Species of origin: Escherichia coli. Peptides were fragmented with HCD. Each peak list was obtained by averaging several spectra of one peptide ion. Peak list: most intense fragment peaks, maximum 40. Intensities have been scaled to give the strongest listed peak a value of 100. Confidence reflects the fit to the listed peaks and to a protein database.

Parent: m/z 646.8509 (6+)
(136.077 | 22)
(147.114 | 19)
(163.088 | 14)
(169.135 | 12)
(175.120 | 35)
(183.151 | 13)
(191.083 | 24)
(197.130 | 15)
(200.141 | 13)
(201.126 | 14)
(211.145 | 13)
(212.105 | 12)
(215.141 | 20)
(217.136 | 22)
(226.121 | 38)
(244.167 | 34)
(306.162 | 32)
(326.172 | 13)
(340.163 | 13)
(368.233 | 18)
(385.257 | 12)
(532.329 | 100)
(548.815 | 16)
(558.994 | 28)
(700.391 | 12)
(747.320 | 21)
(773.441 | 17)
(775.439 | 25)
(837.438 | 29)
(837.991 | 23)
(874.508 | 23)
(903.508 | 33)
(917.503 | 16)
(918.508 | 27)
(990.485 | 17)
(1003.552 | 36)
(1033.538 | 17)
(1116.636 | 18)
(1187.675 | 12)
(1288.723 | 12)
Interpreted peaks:
- y1, 147.114
- y3-NH3++, 200.141
- b2-NH3, 226.121
- internal PQN, 340.163
- b16+++, 558.994
- y6, 775.439
- b16++, 837.991
- y7, 874.508
- b17++, 903.508
- y8, 1003.552
- y9, 1116.636
- y10, 1187.675
- y11, 1288.723
Candidate peptides:
* NKKPVVALESTIISHGMPFPQNAQTAIEVEETIRK	highly likely, 90%
Mods: none
Formula: C171H283N47O53S
Theoretical neutral mass: 3875.0615 Da
Explained intensity: 33%
Backbone bonds with an ion: 9 of 34
From protein: Pseudouridine-5'-phosphate glycosidase (psuG, P33025)
Species: Escherichia coli
Order not fixed by the main ion series: N1-G16, P18-Q24, E30-R34